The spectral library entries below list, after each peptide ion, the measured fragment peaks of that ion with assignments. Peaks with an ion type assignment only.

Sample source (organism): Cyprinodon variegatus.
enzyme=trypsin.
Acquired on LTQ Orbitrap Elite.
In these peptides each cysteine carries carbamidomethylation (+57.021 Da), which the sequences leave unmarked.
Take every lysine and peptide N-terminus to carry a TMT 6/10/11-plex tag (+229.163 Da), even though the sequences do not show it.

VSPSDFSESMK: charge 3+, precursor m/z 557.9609
102.0540 6 E immonium
104.0524 3 M immonium
120.0809 64 F immonium
189.0874 6 SE-CO internal
199.0715 3 SE-H2O internal
217.0814 3 SE internal
217.0972 3 FS-H2O internal
230.1703 42 tag ion
235.1077 5 FS internal
282.1079 3 PSD-H2O internal
300.1191 3 PSD internal
301.2438 9 a1
329.2389 16 b1
376.2761 44 y1
388.2747 4 a2
398.2597 5 b2-H2O
416.2704 42 b2
507.3154 15 y2
572.3600 6 a4
576.3349 3 y3-H2O
582.3416 7 b4-H2O
594.3479 36 y3
600.3563 8 b4
697.3683 6 b5-H2O
705.3757 6 y4-H2O
715.3824 100 b5
723.3894 10 y4
810.4180 9 y5
834.4531 4 a6
862.4471 6 b6
931.4631 5 b7-H2O
1147.5400 5 b9-H2O
Certainty: 99%